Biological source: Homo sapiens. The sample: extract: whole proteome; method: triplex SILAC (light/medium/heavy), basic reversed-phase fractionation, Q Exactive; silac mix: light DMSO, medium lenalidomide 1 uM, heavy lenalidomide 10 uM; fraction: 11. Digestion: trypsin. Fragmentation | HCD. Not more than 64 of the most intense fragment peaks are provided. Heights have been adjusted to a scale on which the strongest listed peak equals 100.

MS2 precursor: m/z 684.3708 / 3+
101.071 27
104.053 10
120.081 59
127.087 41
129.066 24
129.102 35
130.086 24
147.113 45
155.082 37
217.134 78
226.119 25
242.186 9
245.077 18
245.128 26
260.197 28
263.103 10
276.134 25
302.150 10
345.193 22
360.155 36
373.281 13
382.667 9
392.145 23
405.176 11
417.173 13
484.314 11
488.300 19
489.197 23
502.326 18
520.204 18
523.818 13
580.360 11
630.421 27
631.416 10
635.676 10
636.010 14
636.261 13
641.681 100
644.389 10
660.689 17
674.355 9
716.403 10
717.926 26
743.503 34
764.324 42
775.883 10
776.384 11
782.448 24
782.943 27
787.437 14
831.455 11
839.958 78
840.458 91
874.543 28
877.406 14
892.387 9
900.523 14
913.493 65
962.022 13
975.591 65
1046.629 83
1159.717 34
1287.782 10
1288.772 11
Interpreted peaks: {"147.113": "y1", "260.197": "y2", "373.281": "y3", "502.326": "y4", "630.421": "y5", "743.503": "y6", "874.543": "y7", "975.591": "y8", "488.300": "y8^2+", "1046.629": "y9", "523.818": "y9^2+", "1159.717": "y10", "580.360": "y10^2+", "1287.782": "y11", "644.389": "y11^2+", "717.926": "y12^2+", "782.448": "y13^2+", "839.958": "y14^2+", "913.493": "y15^2+", "962.022": "y16^2+", "641.681": "y16^3+", "660.689": "y17^3+", "129.066": "b2", "226.119": "b3", "764.324": "b7", "892.387": "b8", "129.102": "y1-H2O", "130.086": "y1-NH3", "242.186": "y2-H2O", "484.314": "y4-H2O", "101.071": "a2", "127.087": "int(GP-CO)", "155.082": "int(GP)", "217.134": "int(PF-CO)", "245.077": "int(DE)", "245.128": "int(PF)", "263.103": "int(FD)", "276.134": "int(FQ)", "302.150": "int(GPF)", "360.155": "int(PFD)", "392.145": "int(FDE)", "405.176": "int(EFQ)", "489.197": "int(PFDE)", "520.204": "int(DEFQ)", "104.053": "Imm-M", "120.081": "Imm-F", "782.943": "y13^2+ iso1", "840.458": "y14^2+ iso1"}
Peptide call: AGPFDEFQIATMLKEILK
Chance of being right: 99%
Close rivals: none in contention
Chemical formula: C95H151N21O27S | Theoretical neutral mass: 2050.0809 Da | Share of listed intensity explained: 89% | Bonds covered: 17 of 17 | Protein: Serine/threonine-protein kinase 26 (STK26, Q9P289) | Position in protein: 113-130 | Neutral mass: 2050.091 Da